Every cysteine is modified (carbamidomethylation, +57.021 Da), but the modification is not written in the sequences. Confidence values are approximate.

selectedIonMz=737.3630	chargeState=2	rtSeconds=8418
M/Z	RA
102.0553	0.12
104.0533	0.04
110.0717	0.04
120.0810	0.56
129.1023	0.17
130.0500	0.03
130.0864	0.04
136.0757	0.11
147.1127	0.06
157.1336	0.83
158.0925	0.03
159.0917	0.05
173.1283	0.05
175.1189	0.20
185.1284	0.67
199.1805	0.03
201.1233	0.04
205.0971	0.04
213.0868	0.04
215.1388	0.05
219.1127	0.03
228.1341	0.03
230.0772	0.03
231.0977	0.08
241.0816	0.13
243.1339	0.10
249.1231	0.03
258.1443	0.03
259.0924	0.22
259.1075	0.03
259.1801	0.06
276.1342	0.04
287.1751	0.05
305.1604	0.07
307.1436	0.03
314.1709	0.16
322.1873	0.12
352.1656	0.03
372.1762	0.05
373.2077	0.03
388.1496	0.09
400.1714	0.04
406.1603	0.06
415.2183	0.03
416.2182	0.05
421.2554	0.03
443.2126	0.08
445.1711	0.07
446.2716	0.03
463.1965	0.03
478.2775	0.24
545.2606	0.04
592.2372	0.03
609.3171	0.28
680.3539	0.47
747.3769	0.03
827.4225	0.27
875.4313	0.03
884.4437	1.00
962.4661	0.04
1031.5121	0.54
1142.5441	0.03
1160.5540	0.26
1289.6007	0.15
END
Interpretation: ALEEFGFAMGVFR, probability 99%
PTMs: none; Calculated monoisotopic mass: 1472.7122 Da; Matched intensity: 84%; Bonds covered: 11 of 12; Taxon: Dicentrarchus labrax; Neutral mass: 1472.711 Da; Order not shown by the fragments: A1-L2
Assigned peaks: 175.1189 y1 +R; 322.1873 y2 +F; 421.2554 y3 +V; 478.2775 y4 +G; 609.3171 y5 +M; 680.3539 y6 +A; 827.4225 y7 +F; 884.4437 y8 +G; 1031.5121 y9 +F; 1160.5540 y10 +E; 1289.6007 y11 +E; 185.1284 b2 +AL; 314.1709 b3 +E; 443.2126 b4 +E; 158.0925 y1-NH3; 305.1604 y2-NH3; 1142.5441 y10-H2O; 157.1336 a2; 415.2183 a4; 205.0971 int. FG; 215.1388 int. LE-CO; 219.1127 int. FA; 231.0977 int. EE-CO; 241.0816 int. EE-H2O; 243.1339 int. LE; 259.0924 int. EE; 276.1342 int. GFA; 352.1656 int. FGF; 372.1762 int. LEE; 388.1496 int. EEF-H2O; 406.1603 int. EEF; 102.0553 imm. E; 104.0533 imm. M; 120.0810 imm. F

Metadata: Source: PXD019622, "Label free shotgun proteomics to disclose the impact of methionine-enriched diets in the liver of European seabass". The biological material was derived from Dicentrarchus labrax. Experimental condition: material: liver; time: 85 days of feeding. The sample was digested using trypsin. Instrument: Q Exactive.